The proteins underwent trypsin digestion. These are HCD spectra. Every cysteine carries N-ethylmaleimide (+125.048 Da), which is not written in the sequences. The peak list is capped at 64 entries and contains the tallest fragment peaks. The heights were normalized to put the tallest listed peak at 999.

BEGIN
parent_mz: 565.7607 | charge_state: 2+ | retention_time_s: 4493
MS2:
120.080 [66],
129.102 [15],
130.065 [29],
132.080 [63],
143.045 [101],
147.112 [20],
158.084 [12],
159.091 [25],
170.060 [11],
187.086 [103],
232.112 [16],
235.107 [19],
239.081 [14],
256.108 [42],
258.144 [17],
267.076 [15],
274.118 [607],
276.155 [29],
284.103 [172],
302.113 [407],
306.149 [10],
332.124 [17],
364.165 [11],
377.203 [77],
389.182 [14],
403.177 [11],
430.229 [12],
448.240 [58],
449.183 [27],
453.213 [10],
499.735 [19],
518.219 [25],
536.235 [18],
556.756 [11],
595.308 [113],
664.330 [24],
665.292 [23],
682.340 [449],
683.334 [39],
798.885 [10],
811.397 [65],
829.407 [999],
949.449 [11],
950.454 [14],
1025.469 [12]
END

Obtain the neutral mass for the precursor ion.
From (m/z − 1.00728) × 2 we get 1129.507 Da.

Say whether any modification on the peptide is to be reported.
No reportable modification.

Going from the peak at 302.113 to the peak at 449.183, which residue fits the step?
Between the peaks lies a gap of 147.070, matching phenylalanine (F), for which the residue mass is 147.068.

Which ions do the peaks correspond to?
  120.08 immonium F
  129.10 y1-H2O
  147.11 y1
  159.09 immonium W
  235.11 int(FS)
  258.14 y2-H2O
  274.12 a2
  276.16 y2
  284.10 b2-H2O
  302.11 b2
  377.20 y3
  430.23 y4-H2O
  448.24 y4
  449.18 b3
  453.21 int(FSFA)
  499.74 y8-NH3 2+
  556.76 parent-H2O 2+
  595.31 y5
  664.33 y6-H2O
  682.34 y6
  811.40 y7-H2O
  829.41 y7

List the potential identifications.
DWFSFATEK [near certain]